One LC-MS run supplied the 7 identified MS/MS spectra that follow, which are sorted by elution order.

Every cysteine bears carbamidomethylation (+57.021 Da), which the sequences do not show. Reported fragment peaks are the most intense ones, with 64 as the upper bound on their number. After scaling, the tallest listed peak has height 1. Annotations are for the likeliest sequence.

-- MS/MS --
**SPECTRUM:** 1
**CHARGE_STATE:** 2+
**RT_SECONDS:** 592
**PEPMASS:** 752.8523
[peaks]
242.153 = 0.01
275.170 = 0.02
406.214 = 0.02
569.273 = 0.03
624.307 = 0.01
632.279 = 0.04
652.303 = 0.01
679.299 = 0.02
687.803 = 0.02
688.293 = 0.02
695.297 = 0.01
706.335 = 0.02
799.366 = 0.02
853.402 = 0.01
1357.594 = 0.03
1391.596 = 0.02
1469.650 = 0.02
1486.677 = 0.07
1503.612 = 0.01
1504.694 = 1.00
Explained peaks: y2 (275.170), y3 (406.214), y4 (569.273), y5 (706.335), y6 (853.402), y10 2+ (632.279), y11 (1391.596), b2 (242.153), b6 (652.303), b7 (799.366), y11-NH3 2+ (687.803), a6 (624.307), p (1504.694)
What it could be:
#1 LQSADHFHYMQK (confidence 90%)
Measured neutral mass: 1503.690 Da

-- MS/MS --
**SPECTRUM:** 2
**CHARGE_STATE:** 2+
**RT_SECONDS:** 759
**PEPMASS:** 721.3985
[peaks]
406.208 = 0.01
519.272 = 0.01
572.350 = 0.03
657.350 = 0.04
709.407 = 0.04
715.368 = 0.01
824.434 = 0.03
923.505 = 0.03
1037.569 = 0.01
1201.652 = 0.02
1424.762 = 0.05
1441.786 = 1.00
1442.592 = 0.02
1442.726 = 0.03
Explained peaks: y5 (572.350), y6 (709.407), y7 (824.434), y8 (923.505), y11 2+ (657.350), b3 (406.208), b6-H2O (715.368), b9-NH3 2+ (519.272), p (1441.786)
What it could be:
#1 KNYIVDHALNVR (confidence 99%)
Measured neutral mass: 1440.782 Da

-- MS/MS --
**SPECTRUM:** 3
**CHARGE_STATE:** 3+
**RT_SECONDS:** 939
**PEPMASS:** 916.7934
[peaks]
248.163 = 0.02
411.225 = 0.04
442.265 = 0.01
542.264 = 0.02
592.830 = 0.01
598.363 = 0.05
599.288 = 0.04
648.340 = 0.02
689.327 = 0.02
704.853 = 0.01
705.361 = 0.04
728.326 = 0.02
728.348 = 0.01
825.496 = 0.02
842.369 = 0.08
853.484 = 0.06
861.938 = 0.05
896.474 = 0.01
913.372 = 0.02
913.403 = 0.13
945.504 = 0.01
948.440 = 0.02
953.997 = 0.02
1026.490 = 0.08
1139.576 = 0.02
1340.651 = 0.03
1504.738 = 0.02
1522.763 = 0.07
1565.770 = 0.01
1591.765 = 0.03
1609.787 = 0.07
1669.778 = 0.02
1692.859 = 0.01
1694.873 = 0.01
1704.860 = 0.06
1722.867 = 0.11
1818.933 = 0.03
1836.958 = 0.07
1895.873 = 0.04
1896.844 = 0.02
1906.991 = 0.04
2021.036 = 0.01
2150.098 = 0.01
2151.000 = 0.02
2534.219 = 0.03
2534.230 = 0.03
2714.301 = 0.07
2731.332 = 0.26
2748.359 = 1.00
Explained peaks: y2 (248.163), y3 (411.225), y4 (542.264), y5 (599.288), y6 (728.326), y7 (842.369), y8 (913.403), y9 (1026.490), y10 (1139.576), y12 (1340.651), y15 (1669.778), y17 (1895.873), y17 2+ (948.440), y20 (2151.000), y24 (2534.230), b5 (442.265), b6 (598.363), b9 (853.484), b14 2+ (704.853), b15 (1522.763), b16 (1609.787), b17 (1722.867), b17 2+ (861.938), b19 (1906.991), b19 2+ (953.997), b20 (2021.036), b21 (2150.098), b15-H2O (1504.738), b16-H2O (1591.765), b17-H2O (1704.860), b18-NH3 (1818.933), a9 (825.496), a17 (1694.873), p (2748.359)
What it could be:
#1 TIGAVRPSAPESQNNSLLANEGMYTK (confidence 99%)
Measured neutral mass: 2747.358 Da

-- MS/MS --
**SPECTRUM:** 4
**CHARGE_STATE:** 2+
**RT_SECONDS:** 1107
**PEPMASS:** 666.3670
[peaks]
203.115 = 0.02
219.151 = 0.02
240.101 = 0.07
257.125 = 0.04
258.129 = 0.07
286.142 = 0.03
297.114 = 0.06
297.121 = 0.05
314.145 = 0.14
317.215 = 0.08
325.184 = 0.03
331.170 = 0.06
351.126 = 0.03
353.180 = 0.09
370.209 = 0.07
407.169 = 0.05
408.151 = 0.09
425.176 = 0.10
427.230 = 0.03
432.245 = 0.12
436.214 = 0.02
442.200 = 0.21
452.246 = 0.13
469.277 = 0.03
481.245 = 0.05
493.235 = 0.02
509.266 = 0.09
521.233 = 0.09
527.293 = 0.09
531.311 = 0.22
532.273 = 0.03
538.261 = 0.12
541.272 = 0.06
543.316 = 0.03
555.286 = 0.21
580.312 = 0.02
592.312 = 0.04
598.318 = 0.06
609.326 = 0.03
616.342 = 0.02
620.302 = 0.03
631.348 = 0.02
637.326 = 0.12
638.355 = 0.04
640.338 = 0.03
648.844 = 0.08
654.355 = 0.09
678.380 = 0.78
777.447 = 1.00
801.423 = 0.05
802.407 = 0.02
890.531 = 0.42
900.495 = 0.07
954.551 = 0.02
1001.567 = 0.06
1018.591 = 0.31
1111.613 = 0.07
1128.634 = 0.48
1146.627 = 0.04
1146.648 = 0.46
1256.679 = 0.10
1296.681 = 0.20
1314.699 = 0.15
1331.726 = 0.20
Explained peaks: y3 (317.215), y4 (432.245), y5 (531.311), y6 (678.380), y7 (777.447), y8 (890.531), y9 (1018.591), y10 (1146.648), b3 (314.145), b4 (442.200), b5 (555.286), b6 (654.355), b7 (801.423), b8 (900.495), y9-NH3 (1001.567), y10-H2O (1128.634), b3-NH3 (297.121), b4-NH3 (425.176), b5-NH3 (538.261), b6-NH3 (637.326), a5 (527.293), p (1331.726), internal QQ (257.125), internal QQI (370.209), internal QQIV (469.277)
What it could be:
#1 GQQQIVFVDGLK (confidence 99%)
Measured neutral mass: 1330.719 Da

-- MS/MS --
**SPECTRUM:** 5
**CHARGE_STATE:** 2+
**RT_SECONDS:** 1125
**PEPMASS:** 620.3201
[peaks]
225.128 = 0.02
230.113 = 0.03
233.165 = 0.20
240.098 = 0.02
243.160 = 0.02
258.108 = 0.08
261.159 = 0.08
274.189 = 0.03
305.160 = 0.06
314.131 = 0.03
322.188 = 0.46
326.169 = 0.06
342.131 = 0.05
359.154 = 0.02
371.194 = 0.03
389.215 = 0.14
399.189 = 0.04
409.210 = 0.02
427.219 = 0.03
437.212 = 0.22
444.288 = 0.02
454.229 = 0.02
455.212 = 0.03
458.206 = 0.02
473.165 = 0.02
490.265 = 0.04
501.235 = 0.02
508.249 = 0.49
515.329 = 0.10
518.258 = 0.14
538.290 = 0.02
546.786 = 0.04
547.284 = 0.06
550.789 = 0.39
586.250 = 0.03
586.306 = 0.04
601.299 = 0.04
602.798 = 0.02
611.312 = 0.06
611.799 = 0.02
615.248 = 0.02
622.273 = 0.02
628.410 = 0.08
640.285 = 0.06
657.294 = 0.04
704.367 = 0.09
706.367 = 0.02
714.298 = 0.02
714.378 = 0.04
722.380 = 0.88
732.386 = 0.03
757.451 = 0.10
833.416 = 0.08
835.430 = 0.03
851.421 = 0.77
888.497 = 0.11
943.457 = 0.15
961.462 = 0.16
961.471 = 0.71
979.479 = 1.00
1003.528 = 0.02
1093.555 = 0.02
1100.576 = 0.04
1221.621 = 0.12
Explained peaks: y2 (322.188), y3 (437.212), y4 (508.249), y6 (722.380), y7 (851.421), y8 (979.479), y9 2+ (546.786), b2 (261.159), b3 (389.215), b4 (518.258), b6 (732.386), y2-NH3 (305.160), y6-H2O (704.367), y7-H2O (833.416), y8-H2O (961.471), b4-NH3 (501.235), b5-H2O (601.299), b6-H2O (714.378), a2 (233.165), a4 (490.265), p-H2O 2+ (611.312), internal QE-CO (230.113), internal QE-H2O (240.098), internal QE (258.108), internal QET (359.154), y9 2+ isotope (547.284)
What it could be:
#1 FIQETLADFR (confidence 99%)
Measured neutral mass: 1238.626 Da

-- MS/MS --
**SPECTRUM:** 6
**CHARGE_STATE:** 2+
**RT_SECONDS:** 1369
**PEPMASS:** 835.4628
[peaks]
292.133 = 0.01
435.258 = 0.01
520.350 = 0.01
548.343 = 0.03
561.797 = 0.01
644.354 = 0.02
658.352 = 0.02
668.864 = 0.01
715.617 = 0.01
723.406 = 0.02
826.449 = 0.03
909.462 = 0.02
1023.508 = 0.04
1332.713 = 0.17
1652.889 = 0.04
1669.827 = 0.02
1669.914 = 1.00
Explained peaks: y5 (644.354), y8 (909.462), y9 (1023.508), y10 2+ (561.797), y12 (1332.713), y13 2+ (723.406), b4 (435.258), b5 (548.343), y12-NH3 2+ (658.352), a5 (520.350), p-H2O 2+ (826.449), p (1669.914)
What it could be:
#1 (-17.03)-QILPIVNGHAMQPLR (confidence 99%)
Measured neutral mass: 1668.911 Da

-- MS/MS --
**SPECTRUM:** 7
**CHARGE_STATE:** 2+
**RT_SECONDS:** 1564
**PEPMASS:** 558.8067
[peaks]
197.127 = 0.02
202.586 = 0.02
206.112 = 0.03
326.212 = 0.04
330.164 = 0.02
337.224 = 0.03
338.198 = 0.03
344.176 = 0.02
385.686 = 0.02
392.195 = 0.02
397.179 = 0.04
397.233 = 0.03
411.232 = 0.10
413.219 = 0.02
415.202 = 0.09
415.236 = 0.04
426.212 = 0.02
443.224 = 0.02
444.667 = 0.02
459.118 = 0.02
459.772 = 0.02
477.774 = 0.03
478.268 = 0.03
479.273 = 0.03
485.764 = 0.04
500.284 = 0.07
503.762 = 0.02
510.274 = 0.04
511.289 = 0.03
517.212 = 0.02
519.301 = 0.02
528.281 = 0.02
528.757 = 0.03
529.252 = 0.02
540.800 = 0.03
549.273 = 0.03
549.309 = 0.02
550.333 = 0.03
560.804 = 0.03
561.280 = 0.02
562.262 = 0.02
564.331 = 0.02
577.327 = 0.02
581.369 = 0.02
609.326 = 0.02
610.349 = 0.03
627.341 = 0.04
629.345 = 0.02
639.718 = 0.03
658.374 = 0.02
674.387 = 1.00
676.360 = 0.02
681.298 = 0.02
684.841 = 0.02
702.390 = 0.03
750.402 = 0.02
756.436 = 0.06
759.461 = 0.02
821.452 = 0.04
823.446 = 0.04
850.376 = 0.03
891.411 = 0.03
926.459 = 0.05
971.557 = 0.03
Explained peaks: y4 (478.268), y5 (577.327), y6 (674.387), y7 (821.452), y7 2+ (411.232), b4 (443.224), internal PV (197.127), internal PVMSI (528.281)
What it could be:
#1 (-17.03)-QALFPVMSIK (confidence 85%)
Measured neutral mass: 1115.599 Da

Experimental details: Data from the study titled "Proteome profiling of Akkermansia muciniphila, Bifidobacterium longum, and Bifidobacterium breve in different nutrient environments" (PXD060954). Sampled organism(s): Akkermansia muciniphila ATCC BAA-835. Proteins were digested with trypsin. The peptides were measured on timsTOF Pro.